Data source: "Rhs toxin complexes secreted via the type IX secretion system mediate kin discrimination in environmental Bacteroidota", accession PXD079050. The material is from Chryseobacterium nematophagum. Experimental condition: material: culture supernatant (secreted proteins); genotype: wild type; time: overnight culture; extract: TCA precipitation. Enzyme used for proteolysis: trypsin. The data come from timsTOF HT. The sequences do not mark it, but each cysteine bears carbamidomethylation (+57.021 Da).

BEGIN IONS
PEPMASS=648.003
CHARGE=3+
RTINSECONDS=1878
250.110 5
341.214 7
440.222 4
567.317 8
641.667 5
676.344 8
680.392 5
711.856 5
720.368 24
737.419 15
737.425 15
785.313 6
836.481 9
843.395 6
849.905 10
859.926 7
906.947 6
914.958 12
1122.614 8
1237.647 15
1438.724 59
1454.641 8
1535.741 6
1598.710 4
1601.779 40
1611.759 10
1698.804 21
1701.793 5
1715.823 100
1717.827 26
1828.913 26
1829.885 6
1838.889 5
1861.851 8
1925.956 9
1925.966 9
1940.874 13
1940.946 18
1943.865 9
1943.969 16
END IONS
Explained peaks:
567.317: y4
680.392: y5 +L
737.419: y6 +G
836.481: y7 +V
1122.614: y10 +GTQ
1237.647: y11 +D
676.344: y12(2+) +N
1438.724: y13 +S
1601.779: y14 +Y
1715.823: y15 +N
1828.913: y16 +I
914.958: y16(2+)
341.214: b3 +IIN
1698.804: y15-NH3
849.905: y15-NH3(2+)
Possible peptides:
- IINYSNDGTQVGLKEYK, probability 0.99
Share of listed intensity explained: 60%
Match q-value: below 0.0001
Precursor neutral mass: 1940.987 Da